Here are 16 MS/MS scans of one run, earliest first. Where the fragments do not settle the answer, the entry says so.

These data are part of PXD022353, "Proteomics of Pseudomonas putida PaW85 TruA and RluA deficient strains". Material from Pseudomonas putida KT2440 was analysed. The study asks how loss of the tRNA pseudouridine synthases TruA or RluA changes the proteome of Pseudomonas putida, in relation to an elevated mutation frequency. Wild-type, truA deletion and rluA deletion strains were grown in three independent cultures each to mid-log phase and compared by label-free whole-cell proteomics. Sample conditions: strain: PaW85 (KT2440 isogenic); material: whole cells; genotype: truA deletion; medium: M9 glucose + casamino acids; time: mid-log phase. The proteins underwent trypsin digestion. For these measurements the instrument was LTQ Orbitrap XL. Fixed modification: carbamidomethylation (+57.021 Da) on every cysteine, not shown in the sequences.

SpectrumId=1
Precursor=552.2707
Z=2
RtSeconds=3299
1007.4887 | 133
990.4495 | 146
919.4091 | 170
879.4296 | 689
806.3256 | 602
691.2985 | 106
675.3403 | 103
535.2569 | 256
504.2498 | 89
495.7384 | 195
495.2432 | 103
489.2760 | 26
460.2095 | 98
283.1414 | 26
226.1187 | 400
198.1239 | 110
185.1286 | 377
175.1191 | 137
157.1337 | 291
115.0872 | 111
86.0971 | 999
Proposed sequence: IAIN(+0.98)GSQEDR
P(correct): 98%
Lower-ranked matches: -
Theoretical neutral mass: 1102.5255 Da
Mass error: +1.2 ppm
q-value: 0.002
Protein match: Sulphite reductase hemoprotein, beta subunit (cysI, Q88KB9)
Stretches of unproven order: G5-D9
What each peak is: y1 at 175.1191, y6 at 691.2985, y7 at 806.3256, y8 at 919.4091, y8++ at 460.2095, y9 at 990.4495, b2 at 185.1286, a2 at 157.1337, imm L/I at 86.0971

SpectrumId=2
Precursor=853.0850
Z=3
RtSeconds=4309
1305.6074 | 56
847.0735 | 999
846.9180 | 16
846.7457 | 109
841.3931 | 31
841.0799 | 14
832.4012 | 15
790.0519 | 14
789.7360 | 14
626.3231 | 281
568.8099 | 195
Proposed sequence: RTPARPLSAADDGREATSASLNEGN isolated at M+1
P(correct): 60%
Lower-ranked matches: -
What each peak is: y13 at 1305.6074, b11++ at 568.8099, b12++ at 626.3231, p-H2O+++ at 846.7457, p-NH3+++ at 847.0735

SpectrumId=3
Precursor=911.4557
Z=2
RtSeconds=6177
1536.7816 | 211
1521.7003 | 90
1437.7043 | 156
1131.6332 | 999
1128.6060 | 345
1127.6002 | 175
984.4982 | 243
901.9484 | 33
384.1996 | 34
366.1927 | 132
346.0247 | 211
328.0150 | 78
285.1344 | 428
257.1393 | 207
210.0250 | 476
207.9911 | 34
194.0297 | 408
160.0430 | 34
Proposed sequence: HFVSSSGGNAGLAVAYAGR isolated at M+1
P(correct): 60%
Lower-ranked matches: -
What each peak is: y16 at 1437.7043, y17 at 1536.7816, b2 at 285.1344, b3 at 384.1996, b3-H2O at 366.1927, a2 at 257.1393, p-H2O++ at 901.9484

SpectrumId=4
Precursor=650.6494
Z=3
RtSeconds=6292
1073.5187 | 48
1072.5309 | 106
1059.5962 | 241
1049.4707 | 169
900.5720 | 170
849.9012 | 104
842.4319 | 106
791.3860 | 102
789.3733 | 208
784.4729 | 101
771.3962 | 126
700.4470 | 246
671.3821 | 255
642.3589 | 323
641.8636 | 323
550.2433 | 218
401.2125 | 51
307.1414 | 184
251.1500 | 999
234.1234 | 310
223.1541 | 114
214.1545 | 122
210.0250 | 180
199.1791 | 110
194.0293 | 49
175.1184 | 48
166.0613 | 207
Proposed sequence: LHPGHSATVEELQGWCK isolated at M+1
P(correct): 85%
Lower-ranked matches: LHPGHSVTAEELQGWCK isolated at M+1 (prob. 5%)
The fragments do not clearly separate these candidates.
Theoretical neutral mass: 1947.9261 Da
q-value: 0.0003
Protein match: Long-chain-fatty-acid-CoA ligase (PP_4063, Q88FM6)
Stretches of unproven order: L1-H2, P3-V9, L12-Q13, G14-W15, C16-K17
What each peak is (first sequence): y2 at 307.1414, y4 at 550.2433, y6 at 791.3860, y8 at 1049.4707, y15++ at 849.9012, b2 at 251.1500, a2 at 223.1541

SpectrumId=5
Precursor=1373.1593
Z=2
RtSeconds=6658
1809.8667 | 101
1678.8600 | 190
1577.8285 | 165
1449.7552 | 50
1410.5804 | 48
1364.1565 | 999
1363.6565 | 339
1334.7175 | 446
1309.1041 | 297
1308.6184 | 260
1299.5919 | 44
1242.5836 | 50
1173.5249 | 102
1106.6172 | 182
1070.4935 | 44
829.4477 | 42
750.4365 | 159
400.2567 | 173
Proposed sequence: IFSEQGSWMTGADVEGGNKGHRPGVK isolated at M+1
P(correct): 90%
Lower-ranked matches: -
Theoretical neutral mass: 2743.3136 Da
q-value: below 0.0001
Protein match: Glutamine synthetase (glnA, Q88CY3)
Stretches of unproven order: I1-F2, S3-W8, G11-A12, V14-E15, G16-K19, G20-R22, P23-V25
What each peak is: y4 at 400.2567, y7 at 750.4365, y11 at 1106.6172, y13 at 1334.7175, y14 at 1449.7552, y16 at 1577.8285, y17 at 1678.8600, y18 at 1809.8667, y24++ at 1242.5836, b13 at 1410.5804, b25++ at 1299.5919, p-H2O++ at 1363.6565, p-NH3++ at 1364.1565

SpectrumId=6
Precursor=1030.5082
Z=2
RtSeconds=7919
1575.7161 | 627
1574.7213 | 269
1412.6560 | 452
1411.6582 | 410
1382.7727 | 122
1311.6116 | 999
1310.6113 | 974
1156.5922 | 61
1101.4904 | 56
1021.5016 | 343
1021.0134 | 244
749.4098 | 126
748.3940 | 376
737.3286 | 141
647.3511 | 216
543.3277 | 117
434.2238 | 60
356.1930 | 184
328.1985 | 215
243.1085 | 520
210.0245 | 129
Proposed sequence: ANGLKYTPITFDTSDESAK isolated at M+2
P(correct): 90%
Lower-ranked matches: -
Theoretical neutral mass: 2056.9953 Da
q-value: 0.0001
Protein match: Amino-acid ABC transporter-binding protein YhdW (yhdW, Q88NB5)
Stretches of unproven order: A1-G3, P8-D12, T13-D15, E16-K19
What each peak is: y4 at 434.2238, y7 at 737.3286, y12 at 1310.6113, y13 at 1411.6582, y14 at 1574.7213, b3 at 243.1085, b4 at 356.1930, b6 at 647.3511, b7 at 748.3940, a4 at 328.1985, y12 isotope at 1311.6116, y13 isotope at 1412.6560, y14 isotope at 1575.7161

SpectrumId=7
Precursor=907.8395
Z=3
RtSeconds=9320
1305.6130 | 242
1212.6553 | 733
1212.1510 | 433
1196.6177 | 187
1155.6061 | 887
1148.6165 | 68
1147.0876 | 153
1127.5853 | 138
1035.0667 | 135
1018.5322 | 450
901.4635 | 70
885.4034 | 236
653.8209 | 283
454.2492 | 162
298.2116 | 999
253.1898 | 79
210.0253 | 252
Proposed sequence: ALIIGGQTFGKGTVQTIQPLNHGELK isolated at M+1
P(correct): 60%
Lower-ranked matches: -
What each peak is: y8++ at 454.2492, y22++ at 1155.6061, y23++ at 1212.1510, b3 at 298.2116, y9-NH3 at 1018.5322, y22-NH3++ at 1147.0876, y23++ isotope at 1212.6553

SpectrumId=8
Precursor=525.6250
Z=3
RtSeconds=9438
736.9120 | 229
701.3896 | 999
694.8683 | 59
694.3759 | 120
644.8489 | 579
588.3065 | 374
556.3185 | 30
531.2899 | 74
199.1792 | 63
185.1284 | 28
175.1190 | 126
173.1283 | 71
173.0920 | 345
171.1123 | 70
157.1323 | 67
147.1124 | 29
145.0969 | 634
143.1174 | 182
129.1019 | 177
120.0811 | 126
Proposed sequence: TALLNYRWPGNIR isolated at M+1
P(correct): 99%
Lower-ranked matches: -
Theoretical neutral mass: 1572.8525 Da
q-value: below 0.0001
Protein match: Alginate biosynthesis transcriptional regulatory protein AlgB (algB, Q88RJ6)
Stretches of unproven order: Y6-W8, P9-I12
What each peak is: y1 at 175.1190, y5 at 556.3185, y8++ at 531.2899, y9++ at 588.3065, y10++ at 644.8489, y11++ at 701.3896, y12++ at 736.9120, b2 at 173.0920, a2 at 145.0969, internal-AL-CO at 157.1323, internal-AL at 185.1284

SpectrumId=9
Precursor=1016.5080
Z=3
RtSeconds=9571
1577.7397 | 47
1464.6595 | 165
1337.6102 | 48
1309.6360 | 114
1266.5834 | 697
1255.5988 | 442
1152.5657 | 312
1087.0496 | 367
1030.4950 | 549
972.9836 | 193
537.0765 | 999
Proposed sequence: SGITASNLMIN(+0.98)GVSAQTLSANAANEREQAK
P(correct): 55%
Lower-ranked matches: -
What each peak is: y19++ at 972.9836, y20++ at 1030.4950, y21++ at 1087.0496, y22++ at 1152.5657, y25++ at 1309.6360

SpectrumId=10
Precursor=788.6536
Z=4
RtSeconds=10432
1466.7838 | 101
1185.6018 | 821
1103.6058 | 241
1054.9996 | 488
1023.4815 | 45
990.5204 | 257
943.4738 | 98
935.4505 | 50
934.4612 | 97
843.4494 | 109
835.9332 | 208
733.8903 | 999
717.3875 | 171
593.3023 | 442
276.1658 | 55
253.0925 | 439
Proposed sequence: KKVDETAAFLCSQGFPALPYHAGLAAETR isolated at M+3
P(correct): 90%
Lower-ranked matches: -
Theoretical neutral mass: 3147.5812 Da
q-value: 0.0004
Protein match: DNA helicase RecQ (recQ, Q88EE9)
Stretches of unproven order: K1-A8, S12-Q13, G14-F15, P16-L18, P19-A22, G23-E27, T28-R29
What each peak is: y2 at 276.1658, y7 at 717.3875, y11 at 1185.6018, y11++ at 593.3023, y14 at 1466.7838, y14++ at 733.8903, y16++ at 835.9332, y18++ at 943.4738, y19++ at 1023.4815, b8 at 843.4494, b9 at 990.5204, b10 at 1103.6058, y18-H2O++ at 934.4612

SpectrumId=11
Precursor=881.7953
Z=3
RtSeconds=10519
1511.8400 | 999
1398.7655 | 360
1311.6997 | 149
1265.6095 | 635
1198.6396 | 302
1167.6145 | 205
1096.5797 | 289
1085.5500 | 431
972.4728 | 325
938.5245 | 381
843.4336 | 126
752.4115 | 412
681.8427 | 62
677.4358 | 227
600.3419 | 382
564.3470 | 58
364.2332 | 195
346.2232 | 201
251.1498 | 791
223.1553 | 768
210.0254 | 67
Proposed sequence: VGEVFSRFDVEPLASASVAQVHAAR isolated at M+1
P(correct): 90%
Lower-ranked matches: -
Theoretical neutral mass: 2641.3612 Da
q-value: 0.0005
Protein match: Probable protein kinase UbiB (ubiB, A5WA47)
Stretches of unproven order: V1-E11, P12-L13, S15-V18, A19-R25
What each peak is: y7 at 752.4115, y11 at 1096.5797, y12 at 1167.6145, b11 at 1265.6095

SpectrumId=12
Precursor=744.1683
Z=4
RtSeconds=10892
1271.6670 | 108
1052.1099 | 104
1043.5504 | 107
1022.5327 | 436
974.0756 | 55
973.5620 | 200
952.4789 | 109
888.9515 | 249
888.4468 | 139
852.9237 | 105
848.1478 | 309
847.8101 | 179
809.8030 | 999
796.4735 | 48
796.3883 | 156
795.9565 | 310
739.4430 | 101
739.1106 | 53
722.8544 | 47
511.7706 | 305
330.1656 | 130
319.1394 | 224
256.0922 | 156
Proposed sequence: GFNLNPDLGVNLKPMLRPVLKPATPDR isolated at M+1
P(correct): 50%
Lower-ranked matches: GFNLNPDLGVN(+0.98)LKPMLRPVLKPATPDR (prob. 5%)
A deamidated peptide is hard to tell from a heavier isotope of the unmodified one.
What each peak is (first sequence): y14++ at 795.9565, y17++ at 973.5620, y20+++ at 739.1106, y22+++ at 809.8030, y23+++ at 847.8101, b3 at 319.1394, y20+++ isotope at 739.4430, y23+++ isotope at 848.1478

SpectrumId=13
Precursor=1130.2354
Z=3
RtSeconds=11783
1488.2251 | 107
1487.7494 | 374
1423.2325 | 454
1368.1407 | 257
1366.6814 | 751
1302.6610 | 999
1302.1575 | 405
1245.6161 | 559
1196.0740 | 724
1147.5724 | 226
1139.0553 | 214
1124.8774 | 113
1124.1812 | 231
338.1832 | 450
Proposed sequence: VEGQQLELVNTALTNSDGRVDAPLLQGDDYR isolated at M+2
P(correct): 85%
Lower-ranked matches: -
Theoretical neutral mass: 3385.6750 Da
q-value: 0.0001
Protein match: 5-hydroxyisourate hydrolase (pucM, Q88F14)
Stretches of unproven order: V1-Q5, T11-D21, A22-D29, Y30-R31
What each peak is: y2 at 338.1832, y10 at 1147.5724, y21++ at 1139.0553, y22++ at 1196.0740, y23++ at 1245.6161, y24++ at 1302.1575, y25++ at 1366.6814, y26++ at 1423.2325, y24++ isotope at 1302.6610

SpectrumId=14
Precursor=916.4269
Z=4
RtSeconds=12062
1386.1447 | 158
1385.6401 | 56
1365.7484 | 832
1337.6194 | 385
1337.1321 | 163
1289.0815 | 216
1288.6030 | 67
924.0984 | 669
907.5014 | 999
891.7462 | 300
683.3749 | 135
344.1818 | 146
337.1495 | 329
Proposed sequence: TLEWSTSSPPPFYNFAHMPEKVGLDCWHEAK isolated at M+1
P(correct): 50%
Lower-ranked matches: TLEWSTSSPPPFYN(+0.98)FAHMPEKVGLDCWHEAK (prob. 10%)
A deamidated peptide is hard to tell from a heavier isotope of the unmodified one.
What each peak is (first sequence): y21++ at 1288.6030, y22++ at 1337.1321, y22+++ at 891.7462, y23++ at 1385.6401, y23+++ at 924.0984, b3 at 344.1818, y23++ isotope at 1386.1447

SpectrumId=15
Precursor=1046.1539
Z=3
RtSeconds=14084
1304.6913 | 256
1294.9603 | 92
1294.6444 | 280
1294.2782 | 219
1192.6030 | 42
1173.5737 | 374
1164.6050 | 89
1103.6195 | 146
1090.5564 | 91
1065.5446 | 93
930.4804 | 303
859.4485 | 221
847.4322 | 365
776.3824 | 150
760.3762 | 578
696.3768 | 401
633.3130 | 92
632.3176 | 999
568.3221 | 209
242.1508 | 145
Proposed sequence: YFDNANEFSLYSAIQQADQAVQPM(+15.99)AAAR isolated at M+1
P(correct): 40%
Lower-ranked matches: YFDNANEFSLYSAIQQADQAVQPMAASR isolated at M+1 (prob. 15%)
The fragments do not clearly separate these candidates.
What each peak is (first sequence): y6 at 632.3176, y7 at 760.3762, y8 at 859.4485, y9 at 930.4804, y11 at 1173.5737, y6-CH4SO at 568.3221, y7-CH4SO at 696.3768, internal-IQ at 242.1508

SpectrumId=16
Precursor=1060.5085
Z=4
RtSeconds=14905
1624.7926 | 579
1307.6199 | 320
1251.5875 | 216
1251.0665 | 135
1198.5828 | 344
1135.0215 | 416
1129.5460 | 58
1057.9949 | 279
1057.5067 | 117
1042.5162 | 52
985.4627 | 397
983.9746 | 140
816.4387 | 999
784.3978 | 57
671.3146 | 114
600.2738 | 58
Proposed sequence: RVELTLHSPNDSGDNSLMFWSNLPESISAQQIADFYR isolated at M+1
P(correct): 55%
Lower-ranked matches: -
What each peak is: y4 at 600.2738, y5 at 671.3146, y6 at 784.3978, y10 at 1198.5828, y14 at 1624.7926, b18++ at 983.9746, b19++ at 1057.5067, b22++ at 1251.0665, b23++ at 1307.6199